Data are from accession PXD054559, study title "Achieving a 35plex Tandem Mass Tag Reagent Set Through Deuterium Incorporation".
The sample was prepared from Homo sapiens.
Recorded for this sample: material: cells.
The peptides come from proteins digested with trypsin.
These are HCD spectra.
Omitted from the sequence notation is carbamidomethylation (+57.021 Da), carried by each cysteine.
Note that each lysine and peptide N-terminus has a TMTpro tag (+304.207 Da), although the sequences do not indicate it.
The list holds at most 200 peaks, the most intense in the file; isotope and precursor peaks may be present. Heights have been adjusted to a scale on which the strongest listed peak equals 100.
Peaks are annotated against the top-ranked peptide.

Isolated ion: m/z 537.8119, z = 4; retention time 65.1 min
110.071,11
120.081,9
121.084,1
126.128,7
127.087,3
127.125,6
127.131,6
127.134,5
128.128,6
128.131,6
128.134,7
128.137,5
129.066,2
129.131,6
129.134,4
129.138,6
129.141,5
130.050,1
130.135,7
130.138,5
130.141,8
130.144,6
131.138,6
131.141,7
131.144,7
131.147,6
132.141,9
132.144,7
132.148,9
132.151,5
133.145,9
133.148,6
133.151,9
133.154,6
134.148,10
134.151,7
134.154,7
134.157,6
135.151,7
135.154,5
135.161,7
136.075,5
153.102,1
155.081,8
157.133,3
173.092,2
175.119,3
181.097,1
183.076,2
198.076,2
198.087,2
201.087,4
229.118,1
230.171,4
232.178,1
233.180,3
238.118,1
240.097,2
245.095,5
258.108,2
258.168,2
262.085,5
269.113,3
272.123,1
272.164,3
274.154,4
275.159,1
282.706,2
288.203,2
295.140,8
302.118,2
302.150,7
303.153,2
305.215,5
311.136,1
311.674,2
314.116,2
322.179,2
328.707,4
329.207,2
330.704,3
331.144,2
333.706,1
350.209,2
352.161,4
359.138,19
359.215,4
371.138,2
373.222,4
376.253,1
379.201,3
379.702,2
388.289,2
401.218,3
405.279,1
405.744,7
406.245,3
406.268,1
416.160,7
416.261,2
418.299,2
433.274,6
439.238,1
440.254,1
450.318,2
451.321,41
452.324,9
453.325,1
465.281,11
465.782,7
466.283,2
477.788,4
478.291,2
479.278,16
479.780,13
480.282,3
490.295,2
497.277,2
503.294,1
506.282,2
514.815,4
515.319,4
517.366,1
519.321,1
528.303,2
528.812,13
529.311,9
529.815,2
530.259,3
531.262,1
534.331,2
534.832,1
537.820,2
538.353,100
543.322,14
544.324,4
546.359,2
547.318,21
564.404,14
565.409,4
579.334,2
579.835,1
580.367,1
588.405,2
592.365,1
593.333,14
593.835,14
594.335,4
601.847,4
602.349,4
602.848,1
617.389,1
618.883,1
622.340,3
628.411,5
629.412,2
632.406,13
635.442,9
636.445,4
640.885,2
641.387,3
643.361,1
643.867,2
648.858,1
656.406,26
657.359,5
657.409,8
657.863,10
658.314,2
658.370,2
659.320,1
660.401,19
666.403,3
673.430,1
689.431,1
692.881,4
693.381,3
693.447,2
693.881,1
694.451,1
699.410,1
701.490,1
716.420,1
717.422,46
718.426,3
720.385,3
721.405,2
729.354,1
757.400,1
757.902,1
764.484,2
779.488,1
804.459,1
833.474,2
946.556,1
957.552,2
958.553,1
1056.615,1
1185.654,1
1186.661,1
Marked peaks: 451.32 = y1 +K, 564.40 = y2 +L, 282.71 = y2^2, 635.44 = y3 +A, 764.48 = y4 +E, 543.32 = b2 +TH, 272.16 = b2^2, 656.41 = b3 +L, 328.71 = b3^2, 405.74 = b5^2 +PG, 957.55 = b6 +F, 479.28 = b6^2, 1056.62 = b7 +V, 528.81 = b7^2, 1185.65 = b8 +E, 593.33 = b8^2, 657.36 = b9^2 +Q, 692.88 = b10^2 +A, 757.40 = b11^2 +E, 946.56 = y6-NH3, 628.41 = a3, 272.12 = internal AEA, 302.15 = internal PGF, 401.22 = internal PGFV, 530.26 = internal PGFVE, 110.07 = Imm-H, 120.08 = Imm-F, 305.22 = tag ion, 126.13 = tag reporter, 127.13 = tag reporter, 127.13 = tag reporter, 127.13 = tag reporter, 128.13 = tag reporter, 128.13 = tag reporter, 128.13 = tag reporter, 128.14 = tag reporter, 129.13 = tag reporter, 129.13 = tag reporter, 129.14 = tag reporter, 129.14 = tag reporter, 130.14 = tag reporter, 130.14 = tag reporter, 130.14 = tag reporter, 130.14 = tag reporter, 131.14 = tag reporter, 131.14 = tag reporter, 131.14 = tag reporter, 131.15 = tag reporter, 132.14 = tag reporter, 132.14 = tag reporter, 132.15 = tag reporter, 132.15 = tag reporter, 133.15 = tag reporter, 133.15 = tag reporter, 133.15 = tag reporter, 133.15 = tag reporter, 134.15 = tag reporter, 134.15 = tag reporter, 134.15 = tag reporter, 134.16 = tag reporter, 135.15 = tag reporter, 135.15 = tag reporter, 135.16 = tag reporter, 121.08 = Imm-F 13C, 303.15 = internal PGF 13C, 329.21 = b3^2 13C, 406.25 = b5^2 13C, 452.32 = y1 13C, 453.33 = y1 13C2, 479.78 = b6^2 13C, 480.28 = b6^2 13C2, 529.31 = b7^2 13C, 529.82 = b7^2 13C2, 531.26 = internal PGFVE 13C, 544.32 = b2 13C, 565.41 = y2 13C, 593.84 = b8^2 13C, 594.34 = b8^2 13C2, 629.41 = a3 13C, 636.45 = y3 13C, 657.41 = b3 13C, 693.38 = b10^2 13C, 693.88 = b10^2 13C2, 757.90 = b11^2 13C, 958.55 = b6 13C, 1186.66 = b8 13C
Proposed peptide: THLPGFVEQAEALK - firm
Calculated monoisotopic mass: 2147.2236 Da
Share of listed intensity explained: 53%
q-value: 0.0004
Organism: Homo sapiens
Residues the ladder does not order: T1-H2, P4-G5